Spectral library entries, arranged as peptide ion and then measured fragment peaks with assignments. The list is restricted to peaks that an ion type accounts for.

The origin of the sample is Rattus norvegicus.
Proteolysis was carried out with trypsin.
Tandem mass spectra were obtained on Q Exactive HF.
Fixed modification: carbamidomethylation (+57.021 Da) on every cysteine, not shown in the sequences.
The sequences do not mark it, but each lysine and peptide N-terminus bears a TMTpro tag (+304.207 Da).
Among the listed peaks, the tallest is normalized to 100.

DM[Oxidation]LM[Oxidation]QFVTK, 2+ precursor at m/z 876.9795
120.08 8 imm. F
305.21 32 whole tag
392.25 11 a1
420.24 24 b1
451.32 100 y1
503.28 6 b2-CH4SO
552.37 36 y2
567.28 6 b2
616.36 10 b3-CH4SO
651.44 28 y3
781.48 12 y4-NH3
798.50 7 y4
909.54 4 y5-NH3
926.56 4 y5
Posterior probability: 99%

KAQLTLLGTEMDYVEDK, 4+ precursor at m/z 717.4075
136.08 59 imm. Y
201.12 4 VE-CO internal
213.09 3 TE-H2O internal
229.12 3 VE internal
231.10 3 TE internal
247.08 3 MD internal
305.21 8 whole tag
451.32 30 y1
566.35 35 y2
677.38 9 y3-H2O
695.39 68 y3
737.52 4 b1
794.46 19 y4
936.61 12 b3
957.52 4 y5
1021.70 3 a4
1049.70 19 b4
1072.55 3 y6
1132.73 19 b5-H2O
1150.75 62 b5
1235.84 9 a6
1245.82 22 b6-H2O
1263.83 100 b6
1348.92 4 a7
1376.91 73 b7
1433.94 41 b8
1506.99 5 a9
1516.97 24 b9-H2O
1534.98 26 b9
1636.03 5 a10
1646.02 25 b10-H2O
1664.03 36 b10
1892.08 14 b12-H2O
1910.09 83 b12
Posterior probability: 99%